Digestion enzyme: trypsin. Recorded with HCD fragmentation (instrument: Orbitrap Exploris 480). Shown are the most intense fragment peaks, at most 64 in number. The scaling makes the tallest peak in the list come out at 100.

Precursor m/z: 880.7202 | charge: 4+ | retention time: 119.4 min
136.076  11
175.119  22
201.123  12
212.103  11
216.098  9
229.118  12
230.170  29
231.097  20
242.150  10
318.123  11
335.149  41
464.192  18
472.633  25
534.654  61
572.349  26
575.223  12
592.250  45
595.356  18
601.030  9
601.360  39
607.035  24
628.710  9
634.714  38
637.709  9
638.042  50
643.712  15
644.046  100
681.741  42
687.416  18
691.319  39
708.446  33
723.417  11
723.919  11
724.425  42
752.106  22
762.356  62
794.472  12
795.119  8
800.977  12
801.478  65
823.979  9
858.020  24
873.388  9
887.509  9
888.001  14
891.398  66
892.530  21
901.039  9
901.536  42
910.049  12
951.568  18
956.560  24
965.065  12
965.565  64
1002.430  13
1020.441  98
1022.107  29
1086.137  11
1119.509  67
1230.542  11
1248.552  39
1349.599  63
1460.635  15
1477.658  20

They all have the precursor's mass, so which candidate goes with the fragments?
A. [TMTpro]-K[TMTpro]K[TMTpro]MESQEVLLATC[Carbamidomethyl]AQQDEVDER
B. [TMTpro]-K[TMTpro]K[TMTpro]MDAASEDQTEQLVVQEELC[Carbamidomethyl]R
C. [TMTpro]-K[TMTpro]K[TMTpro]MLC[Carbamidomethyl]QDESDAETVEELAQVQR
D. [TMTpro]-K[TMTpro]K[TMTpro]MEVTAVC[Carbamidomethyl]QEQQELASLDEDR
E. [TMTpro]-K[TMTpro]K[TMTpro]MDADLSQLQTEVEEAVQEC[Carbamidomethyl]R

Candidate E: [TMTpro]-K[TMTpro]K[TMTpro]MDADLSQLQTEVEEAVQEC[Carbamidomethyl]R.

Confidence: confident
Labelled peaks: 175.119: y1; 201.123: int LS; 216.098: int SQ; 229.118: int DL; 231.097: int TE; 242.150: int QL; 318.123: y2-NH3; 335.149: y2; 464.192: y3; 472.633: b4^3+; 534.654: b6^3+; 572.349: b7^3+; 575.223: y4-NH3; 592.250: y4; 601.360: b8^3+; 644.046: b9^3+; 681.741: b10^3+; 691.319: y5; 708.446: b4^2+; 724.425: b11^3+; 762.356: y6; 801.478: b6^2+; 858.020: b7^2+; 873.388: y7-H2O; 891.398: y7; 892.530: b8-H2O^2+; 901.536: b8^2+; 956.560: b9-H2O^2+; 965.565: b9^2+; 1002.430: y8-H2O; 1020.441: y8; 1022.107: b10^2+; 1086.137: b11^2+; 1119.509: y9; 1230.542: y10-H2O; 1248.552: y10; 1349.599: y11; 1460.635: y12-NH3; 1477.658: y12